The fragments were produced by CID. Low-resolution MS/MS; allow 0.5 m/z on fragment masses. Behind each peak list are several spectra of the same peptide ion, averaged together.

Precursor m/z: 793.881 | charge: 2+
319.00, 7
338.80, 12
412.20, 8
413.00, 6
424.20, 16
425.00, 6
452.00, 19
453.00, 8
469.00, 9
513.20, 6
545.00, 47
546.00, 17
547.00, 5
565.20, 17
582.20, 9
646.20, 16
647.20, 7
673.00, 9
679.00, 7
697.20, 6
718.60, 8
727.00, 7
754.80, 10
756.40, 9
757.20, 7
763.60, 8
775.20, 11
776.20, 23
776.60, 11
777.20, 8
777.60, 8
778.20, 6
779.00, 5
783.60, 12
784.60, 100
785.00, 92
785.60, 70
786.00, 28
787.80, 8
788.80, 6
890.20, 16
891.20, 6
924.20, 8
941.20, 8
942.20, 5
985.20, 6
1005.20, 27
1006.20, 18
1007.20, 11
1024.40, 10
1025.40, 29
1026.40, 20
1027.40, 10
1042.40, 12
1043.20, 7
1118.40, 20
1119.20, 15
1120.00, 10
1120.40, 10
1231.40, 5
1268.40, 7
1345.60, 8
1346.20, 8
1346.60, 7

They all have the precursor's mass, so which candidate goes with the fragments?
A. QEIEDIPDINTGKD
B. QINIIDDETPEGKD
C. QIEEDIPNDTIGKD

Option B: QINIIDDETPEGKD. Matching the b and y ions to the spectrum gives 4 for A, 17 for B and 5 for C.

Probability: 99%
Labelled peaks: y3 at 319.00; b4-NH3 at 452.00; b4-NH3 isotope at 453.00; b4 at 469.00; y5 at 545.00; y5 isotope at 546.00; b5-NH3 at 565.20; b5 at 582.20; y6 at 646.20; y6 isotope at 647.20; b6 at 697.20; y7 at 775.20; parent-H2O(2+) at 784.60; y8 at 890.20; y8 isotope at 891.20; b8 at 941.20; b8 isotope at 942.20; y9 at 1005.20; y9 isotope at 1006.20; b9-H2O at 1024.40; b9-NH3 at 1025.40; b9-NH3 isotope at 1026.40; b9 at 1042.40; y10 at 1118.40; y11 at 1231.40; b11 at 1268.40; y12 at 1345.60